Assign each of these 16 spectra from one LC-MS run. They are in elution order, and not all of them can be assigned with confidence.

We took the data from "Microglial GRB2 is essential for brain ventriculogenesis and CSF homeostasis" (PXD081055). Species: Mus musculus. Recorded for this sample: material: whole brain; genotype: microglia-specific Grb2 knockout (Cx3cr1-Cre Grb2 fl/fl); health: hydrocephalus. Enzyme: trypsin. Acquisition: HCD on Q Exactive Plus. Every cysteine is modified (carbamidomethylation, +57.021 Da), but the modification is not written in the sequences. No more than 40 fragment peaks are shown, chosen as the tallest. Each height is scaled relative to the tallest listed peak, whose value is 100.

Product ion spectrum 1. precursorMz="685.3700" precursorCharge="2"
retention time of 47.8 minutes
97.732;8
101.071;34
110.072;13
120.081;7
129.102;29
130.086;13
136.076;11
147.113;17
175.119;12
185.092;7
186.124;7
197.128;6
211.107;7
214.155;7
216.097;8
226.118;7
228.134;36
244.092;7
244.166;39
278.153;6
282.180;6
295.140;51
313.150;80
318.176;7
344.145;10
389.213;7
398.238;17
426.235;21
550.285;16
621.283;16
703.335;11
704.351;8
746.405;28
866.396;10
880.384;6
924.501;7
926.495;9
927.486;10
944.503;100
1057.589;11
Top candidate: PSQIPTPVSTNTK
Estimated probability: 99%
Could also be: none found
Modified residues: none; Monoisotopic mass: 1368.7249 Da; Mass error: +0.4 ppm; Bond coverage: 6 of 12; Source protein: Adenomatous polyposis coli protein (Apc, Q61315); Order taken from the database: P1-S2, P5-T6, P7-V8, S9-T12
Peaks accounted for:
  101.071 immonium Q
  129.102 y1-H2O
  130.086 y1-NH3
  147.113 y1
  185.092 b2
  197.128 int PV
  216.097 int SQ
  295.140 b3-H2O
  313.150 b3
  398.238 a4
  426.235 b4
  550.285 y5
  746.405 y7
  926.495 y9-H2O
  927.486 y9-NH3
  944.503 y9
  1057.589 y10

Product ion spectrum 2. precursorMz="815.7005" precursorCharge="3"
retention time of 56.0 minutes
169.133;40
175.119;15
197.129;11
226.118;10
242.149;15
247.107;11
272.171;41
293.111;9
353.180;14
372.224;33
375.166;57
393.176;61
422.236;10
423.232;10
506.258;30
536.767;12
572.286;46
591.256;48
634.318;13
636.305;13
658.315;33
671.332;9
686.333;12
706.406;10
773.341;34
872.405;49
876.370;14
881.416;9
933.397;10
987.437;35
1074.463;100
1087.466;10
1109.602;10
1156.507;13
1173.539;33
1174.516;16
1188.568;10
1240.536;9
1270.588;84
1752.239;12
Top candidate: SSCKQPGMGPGSPVSDVDQEEPR at M+1
Estimated probability: 99%
Could also be: none found
Modified residues: only the fixed ones; Monoisotopic mass: 2443.0744 Da; Bond coverage: 13 of 22; Source protein: Phospholipid phosphatase-related protein type 3 (Plppr3, Q7TPB0); Order taken from the database: S1-Q5, P6-M8, P10-G11, Q19-E21
Peaks accounted for:
  169.133 int PV-CO
  175.119 y1
  197.129 int PV
  226.118 int QP
  272.171 y2
  591.256 b5
  658.315 y5
  773.341 y6
  872.405 y7
  876.370 b8
  933.397 b9
  987.437 y8
  1074.463 y9
  1087.466 b11
  1173.539 y10
  1270.588 y11

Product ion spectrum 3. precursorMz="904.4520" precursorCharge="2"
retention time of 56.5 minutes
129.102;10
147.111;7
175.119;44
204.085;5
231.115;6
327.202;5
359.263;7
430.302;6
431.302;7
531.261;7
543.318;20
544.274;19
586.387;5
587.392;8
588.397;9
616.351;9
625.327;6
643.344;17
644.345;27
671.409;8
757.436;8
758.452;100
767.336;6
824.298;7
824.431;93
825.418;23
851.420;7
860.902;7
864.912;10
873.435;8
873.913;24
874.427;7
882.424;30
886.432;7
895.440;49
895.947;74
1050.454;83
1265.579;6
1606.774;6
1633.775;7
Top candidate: VMLGETNPADSKPGTIR with a sodium ion in place of a proton (+21.982 Da); the site is not settled
Estimated probability: 40%
Could also be: none found
Peaks accounted for:
  175.119 y1
  231.115 b2
  543.318 y5
  758.452 y7
  767.336 b7
  895.440 precursor-H2O++
  895.947 precursor-NH3++
  1050.454 b10
  1265.579 b12
  1633.775 b16

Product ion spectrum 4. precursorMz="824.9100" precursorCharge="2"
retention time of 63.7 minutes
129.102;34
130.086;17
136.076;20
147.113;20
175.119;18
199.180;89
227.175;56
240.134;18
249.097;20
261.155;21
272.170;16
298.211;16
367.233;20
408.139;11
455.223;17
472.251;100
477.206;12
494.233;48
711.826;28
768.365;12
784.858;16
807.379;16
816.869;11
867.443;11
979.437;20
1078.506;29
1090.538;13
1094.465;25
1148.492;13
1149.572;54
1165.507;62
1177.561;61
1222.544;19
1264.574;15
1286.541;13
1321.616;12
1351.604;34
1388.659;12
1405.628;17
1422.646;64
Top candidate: LIASVADDEAAVPNNK with a sodium ion in place of a proton (+21.982 Da) (unlocalised)
Estimated probability: 90%
Could also be: none found
Source protein: L-lactate dehydrogenase B chain (Ldhb, P16125)
Peaks accounted for:
  129.102 y1-H2O
  130.086 y1-NH3
  147.113 y1
  199.180 a2
  227.175 b2
  261.155 y2
  298.211 b3
  367.233 b4-H2O
  455.223 y4-NH3
  472.251 y4
  711.826 y14++
  768.365 y15++
  807.379 b8
  979.437 y9
  1078.506 b11
  1094.465 y10
  1148.492 y11-NH3
  1149.572 a12
  1165.507 y11
  1177.561 b12
  1264.574 y12
  1351.604 y13
  1388.659 b14
  1405.628 y14-NH3
  1422.646 y14

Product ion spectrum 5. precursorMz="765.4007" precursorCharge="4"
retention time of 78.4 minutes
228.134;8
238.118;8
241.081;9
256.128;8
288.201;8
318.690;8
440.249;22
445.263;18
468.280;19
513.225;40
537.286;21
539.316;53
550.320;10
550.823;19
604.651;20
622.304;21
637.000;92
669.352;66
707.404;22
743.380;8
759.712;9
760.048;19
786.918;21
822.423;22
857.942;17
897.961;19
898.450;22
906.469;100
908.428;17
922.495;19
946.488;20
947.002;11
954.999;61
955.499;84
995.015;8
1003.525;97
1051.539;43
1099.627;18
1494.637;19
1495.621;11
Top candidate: VPSALAPASQEPPPAASAEADGKLIQDNRR at M+2
Estimated probability: 85%
Could also be: none found
Modified residues: none; Monoisotopic mass: 3055.5687 Da; Bond coverage: 13 of 29; Source protein: Dynamin-1-like protein (Dnm1l, Q8K1M6); Order taken from the database: V1-L5, P7-A8, S9-Q10, A18-D21, G22-D27, N28-R30
Peaks accounted for:
  238.118 int PSA-H2O
  256.128 int PSA
  440.249 int PSALA
  445.263 y3
  468.280 b5
  513.225 int PASQE
  539.316 b6
  550.320 y9++
  550.823 y9++ 13C
  604.651 y17+++
  637.000 y18+++
  669.352 y19+++
  707.404 b8
  743.380 y13++
  786.918 y14++
  822.423 y15++
  857.942 y16++
  897.961 y17-NH3++
  906.469 y17++
  922.495 b10
  946.488 y18-NH3++
  954.999 y18++
  955.499 y18++ 13C
  995.015 y19-NH3++
  1003.525 y19++
  1051.539 b11
  1099.627 y9

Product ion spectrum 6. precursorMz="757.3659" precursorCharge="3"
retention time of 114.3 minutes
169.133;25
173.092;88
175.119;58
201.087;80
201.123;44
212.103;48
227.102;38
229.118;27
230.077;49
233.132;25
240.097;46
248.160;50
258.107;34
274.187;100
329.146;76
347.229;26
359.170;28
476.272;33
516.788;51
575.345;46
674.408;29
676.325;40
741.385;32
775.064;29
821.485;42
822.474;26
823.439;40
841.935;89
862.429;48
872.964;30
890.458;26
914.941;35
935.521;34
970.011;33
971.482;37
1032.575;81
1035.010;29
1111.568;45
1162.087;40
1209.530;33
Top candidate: NDVITVQTPAFAESVTEGDVR with a sodium ion in place of a proton (+21.982 Da); the site is not settled
Estimated probability: 40%
Could also be: none found
Peaks accounted for:
  175.119 y1
  230.077 b2
  274.187 y2
  329.146 b3
  676.325 y6
  862.429 y8
  914.941 y17++
  971.482 y18++

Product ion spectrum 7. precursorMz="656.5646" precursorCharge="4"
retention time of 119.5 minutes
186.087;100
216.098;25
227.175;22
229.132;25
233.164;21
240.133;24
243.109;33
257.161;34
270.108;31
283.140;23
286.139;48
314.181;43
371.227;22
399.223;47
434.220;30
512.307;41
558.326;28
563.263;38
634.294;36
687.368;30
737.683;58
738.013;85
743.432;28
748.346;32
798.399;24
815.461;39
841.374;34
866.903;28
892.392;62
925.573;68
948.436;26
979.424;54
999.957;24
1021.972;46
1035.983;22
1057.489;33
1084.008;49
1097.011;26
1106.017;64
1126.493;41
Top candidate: AGGAGVPAFYTSTGYGTLVQEGGSPIK with a calcium ion in place of two protons (+37.947 Da) (unlocalised)
Estimated probability: 40%
Could also be: none found
Peaks accounted for:
  186.087 b3
  243.109 int GGAG
  371.227 int GTLV
  558.326 y6
  866.903 y17++
  948.436 y18++
  1021.972 y19++
  1057.489 y20++
  1097.011 y21-H2O++
  1106.017 y21++

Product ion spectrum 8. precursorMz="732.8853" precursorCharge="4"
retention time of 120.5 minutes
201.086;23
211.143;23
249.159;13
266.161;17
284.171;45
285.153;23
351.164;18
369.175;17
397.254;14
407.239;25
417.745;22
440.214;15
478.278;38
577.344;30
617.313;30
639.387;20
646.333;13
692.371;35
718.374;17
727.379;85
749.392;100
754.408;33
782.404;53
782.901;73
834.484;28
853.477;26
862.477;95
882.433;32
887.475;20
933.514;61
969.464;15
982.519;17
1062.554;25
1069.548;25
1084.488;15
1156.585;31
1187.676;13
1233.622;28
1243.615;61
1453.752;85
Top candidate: AVVHAVDGIAENGIQPLSSSEVDELIHK at M+1
Estimated probability: 90%
Could also be: none found
Modified residues: none; Monoisotopic mass: 2926.5036 Da; Bond coverage: 19 of 27; Order taken from the database: A1-H4, N12-G13, I14-Q15, P16-L17, E24-L25, H27-K28
Peaks accounted for:
  201.086 int AE
  211.143 int PL
  266.161 y2-H2O
  284.171 y2
  285.153 int NGI
  397.254 y3
  407.239 b4
  478.278 b5
  577.344 b6
  617.313 b13++
  639.387 y5
  692.371 b7
  718.374 y13-H2O++
  727.379 y13++
  749.392 b8
  754.408 y6
  782.404 y14-H2O++
  782.901 y14-NH3++
  834.484 a9
  853.477 y7
  862.477 b9
  933.514 b10
  982.519 y8
  1062.554 b11
  1069.548 y9
  1156.585 y10
  1233.622 b13
  1243.615 y11
  1453.752 y13

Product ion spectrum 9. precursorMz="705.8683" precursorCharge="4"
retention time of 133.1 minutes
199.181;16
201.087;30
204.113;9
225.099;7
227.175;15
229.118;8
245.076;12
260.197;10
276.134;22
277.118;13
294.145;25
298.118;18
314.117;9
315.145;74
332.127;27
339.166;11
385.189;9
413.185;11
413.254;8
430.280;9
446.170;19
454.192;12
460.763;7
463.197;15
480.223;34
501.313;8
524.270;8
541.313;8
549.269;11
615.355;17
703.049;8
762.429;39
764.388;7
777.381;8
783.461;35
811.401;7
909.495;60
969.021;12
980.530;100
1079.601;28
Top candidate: QN(deam)LDELGIGTYHNIAFIHPDTPIIK
Estimated probability: 15%
Could also be: QNLDELGIGTYHN(deam)IAFIHPDTPIIK (prob. 15%); Q(deam)NLDELGIGTYHNIAFIHPDTPIIK (prob. 10%); QNLDELGIGTYHNIAFIHPDTPIIK at M+1 (prob. 5%)
Peaks accounted for under the best match:
  260.197 y2
  339.166 b3-H2O
  454.192 b4-H2O
  460.763 y8++
  703.049 y19+++
  783.461 y7
  969.021 y17++

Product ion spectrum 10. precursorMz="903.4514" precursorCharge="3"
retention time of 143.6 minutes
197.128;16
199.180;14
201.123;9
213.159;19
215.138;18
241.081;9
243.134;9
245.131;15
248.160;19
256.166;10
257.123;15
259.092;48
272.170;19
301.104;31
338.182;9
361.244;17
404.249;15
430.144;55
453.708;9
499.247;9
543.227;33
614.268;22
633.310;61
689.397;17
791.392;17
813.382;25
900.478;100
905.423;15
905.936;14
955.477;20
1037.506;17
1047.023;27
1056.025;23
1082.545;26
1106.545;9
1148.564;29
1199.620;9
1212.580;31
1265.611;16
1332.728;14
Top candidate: PGSHSQQTTLLDLMDALPSSGPVTQK
Estimated probability: 60%
Could also be: none found
Peaks accounted for:
  453.708 b9-H2O++
  633.310 b12++
  900.478 y9
  1037.506 b10
  1199.620 y12
  1265.611 b12

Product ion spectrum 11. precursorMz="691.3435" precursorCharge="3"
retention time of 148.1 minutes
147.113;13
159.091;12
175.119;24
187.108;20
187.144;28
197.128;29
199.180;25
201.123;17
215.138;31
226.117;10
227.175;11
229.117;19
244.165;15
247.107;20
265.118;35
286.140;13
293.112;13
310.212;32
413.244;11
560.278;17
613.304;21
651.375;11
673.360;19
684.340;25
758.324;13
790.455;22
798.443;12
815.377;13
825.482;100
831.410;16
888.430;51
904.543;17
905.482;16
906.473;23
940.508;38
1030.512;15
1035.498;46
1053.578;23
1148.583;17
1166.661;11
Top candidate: EYIDVTTTLFGFATEAHR at M+1
Estimated probability: 90%
Could also be: none found
Modified residues: none; Monoisotopic mass: 2070.0058 Da; Bond coverage: 8 of 17; Source protein: Nesprin-1 (Syne1, Q6ZWR6); Order taken from the database: E1-Y2, I3-T8, T14-H17
Peaks accounted for:
  175.119 y1
  265.118 a2
  293.112 b2
  613.304 y5
  684.340 y6
  831.410 y7
  888.430 y8
  1035.498 y9
  1148.583 y10

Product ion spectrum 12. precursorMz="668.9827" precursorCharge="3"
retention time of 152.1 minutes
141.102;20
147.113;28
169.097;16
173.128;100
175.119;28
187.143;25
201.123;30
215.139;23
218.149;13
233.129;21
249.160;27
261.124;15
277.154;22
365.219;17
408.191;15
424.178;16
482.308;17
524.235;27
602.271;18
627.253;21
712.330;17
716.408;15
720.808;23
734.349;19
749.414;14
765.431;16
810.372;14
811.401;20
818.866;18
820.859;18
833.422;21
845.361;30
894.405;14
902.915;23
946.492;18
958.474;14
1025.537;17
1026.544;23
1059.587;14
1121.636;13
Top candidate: SLPASLVEPDFVMTDFAK plus a calcium ion in place of two protons (+37.947 Da), site not determined
Estimated probability: 40%
Could also be: none found
Peaks accounted for:
  147.113 y1
  173.128 a2
  201.123 b2
  218.149 y2
  365.219 y3
  602.271 y16+++
  712.330 y6
  811.401 y7
  818.866 y14++
  894.405 y16-NH3++
  902.915 y16++
  958.474 y8

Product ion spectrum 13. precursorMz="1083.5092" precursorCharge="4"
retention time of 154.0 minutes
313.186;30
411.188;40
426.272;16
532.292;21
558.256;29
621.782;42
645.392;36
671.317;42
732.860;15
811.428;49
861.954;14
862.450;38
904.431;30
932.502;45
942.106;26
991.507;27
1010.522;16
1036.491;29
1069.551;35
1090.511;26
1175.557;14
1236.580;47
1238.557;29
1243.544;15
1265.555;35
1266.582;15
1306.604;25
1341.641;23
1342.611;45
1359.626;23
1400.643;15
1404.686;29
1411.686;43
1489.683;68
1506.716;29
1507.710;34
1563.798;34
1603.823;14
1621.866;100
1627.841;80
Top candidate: QIADFMASTSHAVFPASSM(ox)NFSMMTPINDLHTADSLNLAK at M+3
Estimated probability: 40%
Could also be: QIADFMASTSHAVFPASSMNFSM(ox)MTPINDLHTADSLNLAK at M+3 (prob. 20%); QIADFMASTSHAVFPASSMNFSMM(ox)TPINDLHTADSLNLAK at M+3 (prob. 15%); QIADFMASTSHAVFPASSM(ox)N(deam)FSMMTPINDLHTADSLNLAK at M+2 (prob. 15%)
Source protein: Beta-adducin (Add2, Q9QYB8)
Peaks accounted for under the best match:
  313.186 b3
  411.188 b4-NH3
  558.256 b5-NH3
  621.782 b12-H2O++
  645.392 y6
  671.317 b13-H2O++
  811.428 y15++
  861.954 y16++
  862.450 y16++ 13C
  932.502 y9
  1036.491 y19++
  1069.551 y10
  1243.544 b12-NH3
  1341.641 b13-H2O
  1342.611 b13-NH3
  1359.626 b13
  1400.643 y39+++
  1411.686 y26++
  1489.683 b14-NH3
  1506.716 b14
  1507.710 b14 13C
  1603.823 y15-H2O
  1621.866 y15

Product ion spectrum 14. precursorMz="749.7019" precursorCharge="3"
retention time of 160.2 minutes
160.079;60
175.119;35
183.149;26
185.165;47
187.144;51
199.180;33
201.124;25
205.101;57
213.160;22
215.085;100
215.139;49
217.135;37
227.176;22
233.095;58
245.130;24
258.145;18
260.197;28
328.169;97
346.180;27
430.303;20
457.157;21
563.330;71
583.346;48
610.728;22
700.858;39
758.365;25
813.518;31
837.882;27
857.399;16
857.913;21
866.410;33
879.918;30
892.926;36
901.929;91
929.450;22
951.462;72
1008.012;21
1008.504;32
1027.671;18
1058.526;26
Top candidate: MTLVASEDYGDTLAAIQGLLK with a calcium ion in place of two protons (+37.947 Da) (unlocalised)
Estimated probability: 90%
Could also be: none found
Source protein: Spectrin alpha chain, non-erythrocytic 1 (Sptan1, P16546)
Peaks accounted for:
  185.165 int LV-CO
  187.144 y3++
  199.180 int LL-CO
  205.101 a2
  213.160 int LV
  215.085 b2-H2O
  215.139 int TL
  227.176 int LL
  233.095 b2
  258.145 int VAS
  260.197 y2
  328.169 b3-H2O
  346.180 b3
  430.303 y4
  700.858 y13++
  758.365 y14++
  813.518 y8
  857.399 y16-H2O++
  866.410 y16++
  892.926 y17-H2O++
  901.929 y17++
  951.462 y18++
  1008.012 y19++
  1058.526 y20++

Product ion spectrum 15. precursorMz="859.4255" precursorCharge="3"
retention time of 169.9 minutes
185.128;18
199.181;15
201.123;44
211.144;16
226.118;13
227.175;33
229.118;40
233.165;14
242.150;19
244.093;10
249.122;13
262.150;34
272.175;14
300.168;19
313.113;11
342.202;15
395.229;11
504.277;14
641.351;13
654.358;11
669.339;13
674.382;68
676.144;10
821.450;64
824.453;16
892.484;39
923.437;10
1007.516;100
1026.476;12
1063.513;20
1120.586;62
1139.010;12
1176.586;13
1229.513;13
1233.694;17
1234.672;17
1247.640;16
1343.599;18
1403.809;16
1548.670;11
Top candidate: ENSVDEPQCLGLLLDAFGLLESR at M+1
Estimated probability: 85%
Could also be: ENSVDEPQ(deam)CLGLLLDAFGLLESR (prob. 10%)
Modified residues: only the fixed ones; Monoisotopic mass: 2574.2636 Da; Bond coverage: 10 of 22; Source protein: Anaphase-promoting complex subunit 2 (Anapc2, Q8BZQ7); Order taken from the database: E1-N2, S3-G11, G18-L19, L20-E21, S22-R23
Peaks accounted for under the best match:
  199.181 int LL-CO
  201.123 int LD-CO
  226.118 int PQ
  227.175 int LL
  229.118 int LD
  244.093 b2
  262.150 y2
  313.113 b3-H2O
  342.202 int LLD
  504.277 y4
  669.339 int PQCLGL
  674.382 y6
  821.450 y7
  892.484 y8
  1007.516 y9
  1120.586 y10
  1229.513 b11
  1233.694 y11

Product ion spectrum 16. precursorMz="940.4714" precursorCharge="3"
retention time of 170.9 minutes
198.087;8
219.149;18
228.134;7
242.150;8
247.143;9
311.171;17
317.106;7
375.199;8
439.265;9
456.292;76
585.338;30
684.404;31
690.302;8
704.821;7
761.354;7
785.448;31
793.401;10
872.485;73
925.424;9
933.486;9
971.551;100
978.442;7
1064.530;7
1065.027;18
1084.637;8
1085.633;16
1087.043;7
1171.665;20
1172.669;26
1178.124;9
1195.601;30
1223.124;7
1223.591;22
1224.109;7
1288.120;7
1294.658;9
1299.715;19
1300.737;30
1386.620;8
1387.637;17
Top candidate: VFQSNANYAENFIQSIVSTVEPALR with a sodium ion in place of a proton (+21.982 Da); the site is not settled
Estimated probability: 90%
Could also be: none found
Source protein: Phosphoglucomutase-1 (Pgm1, Q9D0F9)
Peaks accounted for:
  219.149 a2
  242.150 int IQ
  247.143 b2
  375.199 b3
  439.265 y4-NH3
  456.292 y4
  585.338 y5
  684.404 y6
  761.354 b7
  785.448 y7
  872.485 y8
  971.551 y9
  978.442 b9-NH3
  1084.637 y10
  1087.043 y19++
  1171.665 y11
  1172.669 y11 13C
  1299.715 y12